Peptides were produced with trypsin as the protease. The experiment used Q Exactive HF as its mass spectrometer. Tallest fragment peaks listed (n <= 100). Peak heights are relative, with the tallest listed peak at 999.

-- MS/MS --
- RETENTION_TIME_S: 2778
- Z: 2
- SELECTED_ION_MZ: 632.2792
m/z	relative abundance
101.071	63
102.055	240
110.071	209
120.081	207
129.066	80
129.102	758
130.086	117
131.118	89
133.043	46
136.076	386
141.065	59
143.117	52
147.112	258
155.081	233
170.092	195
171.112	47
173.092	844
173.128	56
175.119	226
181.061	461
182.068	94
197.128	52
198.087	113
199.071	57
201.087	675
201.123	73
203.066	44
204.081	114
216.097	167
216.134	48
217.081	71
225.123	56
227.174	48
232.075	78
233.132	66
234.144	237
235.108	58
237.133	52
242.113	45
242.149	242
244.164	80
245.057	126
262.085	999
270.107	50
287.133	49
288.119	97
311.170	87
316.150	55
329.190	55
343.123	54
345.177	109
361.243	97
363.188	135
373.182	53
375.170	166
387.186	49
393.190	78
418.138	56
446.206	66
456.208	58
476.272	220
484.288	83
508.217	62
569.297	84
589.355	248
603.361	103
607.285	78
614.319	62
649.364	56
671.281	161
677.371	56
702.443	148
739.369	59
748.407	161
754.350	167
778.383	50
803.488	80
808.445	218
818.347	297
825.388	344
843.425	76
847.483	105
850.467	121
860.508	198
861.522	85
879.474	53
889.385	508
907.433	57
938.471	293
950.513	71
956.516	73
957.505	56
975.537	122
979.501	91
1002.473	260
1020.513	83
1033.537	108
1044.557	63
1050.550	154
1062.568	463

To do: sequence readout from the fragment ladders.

The precursor, m/z 632.2792 with charge state 2+, has neutral mass 1262.544 Da.

y ladder from the C-terminus, baseline water + proton = 19.018:
y1 175.119: +156.101 = R
y3 393.190: +218.071 = a gap that fits A + M(+15.99), or M + S (order open)
y4 508.217: +115.027 = D
y5 671.281: +163.064 = Y
y6 818.347: +147.066 = F
y7 889.385: +71.038 = A
y8 1002.473: +113.088 = L/I
The gap from the last y ion to the whole peptide (MH+) is 261.08, which corresponds to a gap that fits C(+57.02) + T, or M(+15.99) + N (order open)

For the b series, read from the N-terminus and start from a proton (1.007):
b2 262.085: +261.078 = a gap that fits C(+57.02) + T, or M(+15.99) + N (order open)
b3 375.170: +113.085 = L/I
b4 446.206: +71.036 = A

Result: (261.078 Da)LAFYD(218.071 Da)R, incomplete where a mass is shown. Any L could be I.

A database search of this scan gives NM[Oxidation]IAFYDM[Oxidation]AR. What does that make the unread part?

261.078 = NM[Oxidation] (calculated 261.078)
218.071 = M[Oxidation]A (calculated 218.073)
The whole peptide comes to 1262.542 Da, against 1262.544 measured.

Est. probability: 99%
Ion assignments:
mz,ion
175.119,y1
393.190,y3
508.217,y4
671.281,y5
818.347,y6
889.385,y7
1002.473,y8
262.085,b2
375.170,b3
446.206,b4
329.190,y3-CH4SO
607.285,y5-CH4SO
754.350,y6-CH4SO
825.388,y7-CH4SO
938.471,y8-CH4SO
198.087,b2-CH4SO
245.057,b2-NH3
311.170,b3-CH4SO
120.081,immonium F
136.076,immonium Y
Likely interfering peptide: AESDGTILLESK, charge 2, m/z 631.83; its peaks: y1 147.112, b2 201.087, y2 234.144, b3 288.119, y3 363.188, y4 476.272, y5 589.355, y6 702.443, y7 803.488, y8 860.508, y9 975.537, y10 1062.568